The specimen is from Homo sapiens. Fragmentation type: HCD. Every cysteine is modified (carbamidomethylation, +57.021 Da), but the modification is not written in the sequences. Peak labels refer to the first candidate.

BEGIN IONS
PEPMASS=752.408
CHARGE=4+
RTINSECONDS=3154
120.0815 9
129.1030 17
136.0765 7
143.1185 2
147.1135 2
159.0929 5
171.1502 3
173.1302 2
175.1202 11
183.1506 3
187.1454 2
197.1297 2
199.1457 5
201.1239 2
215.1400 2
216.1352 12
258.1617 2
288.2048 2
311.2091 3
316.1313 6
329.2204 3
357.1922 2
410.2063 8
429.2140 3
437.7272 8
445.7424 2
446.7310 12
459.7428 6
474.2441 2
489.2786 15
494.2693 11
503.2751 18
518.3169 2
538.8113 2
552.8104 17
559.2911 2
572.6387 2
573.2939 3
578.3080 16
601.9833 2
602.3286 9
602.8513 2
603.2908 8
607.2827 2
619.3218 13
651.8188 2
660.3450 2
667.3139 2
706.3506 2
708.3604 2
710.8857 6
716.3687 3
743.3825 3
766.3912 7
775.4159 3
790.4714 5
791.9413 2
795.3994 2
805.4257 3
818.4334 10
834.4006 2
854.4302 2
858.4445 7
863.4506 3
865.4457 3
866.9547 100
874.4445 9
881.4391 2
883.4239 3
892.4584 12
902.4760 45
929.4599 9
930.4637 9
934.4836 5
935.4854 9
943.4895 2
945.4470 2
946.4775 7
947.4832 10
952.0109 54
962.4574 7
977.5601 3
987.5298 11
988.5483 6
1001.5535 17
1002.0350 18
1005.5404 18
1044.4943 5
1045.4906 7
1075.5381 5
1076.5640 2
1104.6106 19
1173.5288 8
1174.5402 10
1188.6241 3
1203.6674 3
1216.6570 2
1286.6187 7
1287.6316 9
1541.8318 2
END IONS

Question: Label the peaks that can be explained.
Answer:
136.08 → imm(Y)
171.15 → int. VV-28
173.13 → int. SI-28
175.12 → y1
183.15 → a2
187.15 → int. TL-28
197.13 → int. TL-18
199.15 → int. VV
201.12 → int. SI
215.14 → int. TL
288.20 → y2
437.73 → b9-18^2
446.73 → b9^2
489.28 → y7^2
494.27 → b10-18^2
503.28 → b10^2
518.32 → b5
552.81 → b11^2
578.31 → y14^3
601.98 → y15^3
710.89 → y11^2
805.43 → b8
818.43 → y13^2
858.44 → y14-17^2
866.95 → y14^2
874.44 → b9-18
892.46 → b9
902.48 → y15^2
943.49 → y16-17^2
952.01 → y16^2
977.56 → y7
987.53 → b10-18
1001.55 → y17^2
1005.54 → b10
1104.61 → b11
1188.62 → y9-18

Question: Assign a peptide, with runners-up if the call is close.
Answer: PLGIHTGESIVVAPSQTLNDREYQLLR - high